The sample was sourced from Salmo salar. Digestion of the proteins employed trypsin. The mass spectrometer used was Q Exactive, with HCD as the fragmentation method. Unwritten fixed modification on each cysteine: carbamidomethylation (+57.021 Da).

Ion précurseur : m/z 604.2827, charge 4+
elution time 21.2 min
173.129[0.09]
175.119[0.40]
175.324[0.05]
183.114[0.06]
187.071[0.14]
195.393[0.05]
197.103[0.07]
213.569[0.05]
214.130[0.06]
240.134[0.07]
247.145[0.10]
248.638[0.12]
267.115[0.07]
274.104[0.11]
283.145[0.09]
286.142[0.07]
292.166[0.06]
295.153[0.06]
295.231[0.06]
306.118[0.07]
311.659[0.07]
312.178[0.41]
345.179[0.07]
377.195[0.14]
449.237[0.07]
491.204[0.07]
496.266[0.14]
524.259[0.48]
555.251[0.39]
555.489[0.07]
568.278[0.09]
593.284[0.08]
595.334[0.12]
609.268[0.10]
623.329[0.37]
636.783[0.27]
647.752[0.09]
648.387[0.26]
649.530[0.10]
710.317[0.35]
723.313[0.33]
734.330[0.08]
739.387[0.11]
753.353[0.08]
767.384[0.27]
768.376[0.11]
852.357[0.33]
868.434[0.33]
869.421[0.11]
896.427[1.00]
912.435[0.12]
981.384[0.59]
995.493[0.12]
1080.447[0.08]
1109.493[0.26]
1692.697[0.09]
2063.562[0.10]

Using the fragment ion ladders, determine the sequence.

A precursor at m/z 604.2827 with charge 4+ means a neutral mass of 2413.102 Da.

For the y series, read from the C-terminus and start from water plus a proton (19.018):
y1 175.119: +156.101 = R
y2 312.178: +137.059 = H
y3 449.237: +137.059 = H
y4 609.268: +160.031 = C(+57.02)
y5 723.313: +114.045 = N
y6 852.357: +129.044 = E
y7 981.384: +129.027 = E
y8 1109.493: +128.109 = K
Last y ion to whole peptide (MH+): 1304.62 = an unread stretch

b ladder, starting at 1.007 for a proton, read from the N-terminus:
b2 214.130: +213.123 = a gap (could be G + R, or N + V, in either order)
b3 377.195: +163.065 = Y
b4 524.259: +147.064 = F
b5 623.329: +99.070 = V
b7 767.384: +144.055 = a gap (could be G + S, in either order)
b8 896.427: +129.043 = E
b9 995.493: +99.066 = V

Joining the ladders at b 995.493 and y 1109.493: 310.13 = a gap (could be F + Y, in either order)

What the steps support is [gap 213.123]YFV[gap 144.055]EV[gap 310.13]KEENCHHR; they leave the rest open.

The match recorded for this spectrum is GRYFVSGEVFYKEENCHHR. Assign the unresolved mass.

Gap 213.123 -> GR (213.123)
Gap 144.055 -> SG (144.053)
Gap 310.13 -> FY (310.132)
Total: 2413.102 Da calculated, 2413.102 Da from the precursor.

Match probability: 99%
Interpreted peaks:
175.119	y1
312.178	y2
449.237	y3
609.268	y4
723.313	y5
852.357	y6
981.384	y7
491.204	y7^2+
1109.493	y8
555.251	y8^2+
636.783	y9^2+
710.317	y10^2+
734.330	y17^3+
214.130	b2
377.195	b3
524.259	b4
623.329	b5
767.384	b7
896.427	b8
995.493	b9
295.153	y2-17
197.103	b2-17
496.266	a4
595.334	a5
739.387	a7
868.434	a8
187.071	internal GE
247.145	internal FV
274.104	internal SGE
286.142	internal GEV
292.166	internal YK
568.278	internal FYKE